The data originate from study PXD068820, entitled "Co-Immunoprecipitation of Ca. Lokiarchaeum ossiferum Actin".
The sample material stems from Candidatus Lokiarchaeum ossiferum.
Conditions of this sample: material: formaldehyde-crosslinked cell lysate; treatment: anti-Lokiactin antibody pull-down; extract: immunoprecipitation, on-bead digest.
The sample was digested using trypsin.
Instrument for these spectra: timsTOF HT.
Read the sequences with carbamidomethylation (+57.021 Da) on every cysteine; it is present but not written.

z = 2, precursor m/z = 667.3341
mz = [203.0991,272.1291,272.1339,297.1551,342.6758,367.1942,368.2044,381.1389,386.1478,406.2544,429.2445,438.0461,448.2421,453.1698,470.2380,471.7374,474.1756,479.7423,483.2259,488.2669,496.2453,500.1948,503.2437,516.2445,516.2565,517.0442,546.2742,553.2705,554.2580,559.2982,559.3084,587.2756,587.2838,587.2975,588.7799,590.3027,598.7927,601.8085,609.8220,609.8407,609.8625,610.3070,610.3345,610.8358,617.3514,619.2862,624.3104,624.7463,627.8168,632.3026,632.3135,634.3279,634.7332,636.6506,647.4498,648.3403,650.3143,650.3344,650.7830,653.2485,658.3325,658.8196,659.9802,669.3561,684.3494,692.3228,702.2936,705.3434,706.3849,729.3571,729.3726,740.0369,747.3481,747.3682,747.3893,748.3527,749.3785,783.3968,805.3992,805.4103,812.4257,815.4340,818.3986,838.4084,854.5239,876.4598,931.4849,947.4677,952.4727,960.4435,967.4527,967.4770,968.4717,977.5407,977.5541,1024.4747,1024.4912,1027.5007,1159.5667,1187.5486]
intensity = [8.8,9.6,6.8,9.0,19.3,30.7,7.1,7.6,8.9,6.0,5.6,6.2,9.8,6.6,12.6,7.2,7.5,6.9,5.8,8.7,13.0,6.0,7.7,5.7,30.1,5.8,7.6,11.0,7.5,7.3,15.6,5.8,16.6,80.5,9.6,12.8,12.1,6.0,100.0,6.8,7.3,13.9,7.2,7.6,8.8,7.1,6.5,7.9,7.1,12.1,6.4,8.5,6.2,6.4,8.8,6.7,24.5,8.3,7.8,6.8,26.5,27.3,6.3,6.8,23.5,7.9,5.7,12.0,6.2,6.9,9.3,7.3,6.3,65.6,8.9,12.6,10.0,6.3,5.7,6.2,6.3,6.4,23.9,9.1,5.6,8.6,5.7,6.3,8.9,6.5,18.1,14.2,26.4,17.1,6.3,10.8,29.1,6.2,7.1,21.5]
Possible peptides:
#1 DRMIAPPGEGYK, probability 99%
PTMs: none | Molecular formula: C58H92N16O18S | Calculated monoisotopic mass: 1332.6496 Da | Intensity explained: 49% | Observed mass: 1332.654 Da | Residues the ladder does not order: none
Annotation: 272.1339 -> b2; 342.6758 -> b6^2+; 367.1942 -> y3; 386.1478 -> b3-NH3; 488.2669 -> a4; 496.2453 -> y4; 516.2565 -> b4; 553.2705 -> y5; 559.2982 -> a5; 587.2975 -> b5; 609.8220 -> y11^2+; 632.3026 -> y6-H2O; 650.3143 -> y6; 658.3325 -> precursor-H2O^2+; 658.8196 -> precursor-NH3^2+; 684.3494 -> b6; 729.3571 -> y7-H2O; 747.3682 -> y7; 818.3986 -> y8; 838.4084 -> b8; 931.4849 -> y9; 967.4770 -> b9; 1024.4912 -> b10; 1187.5486 -> b11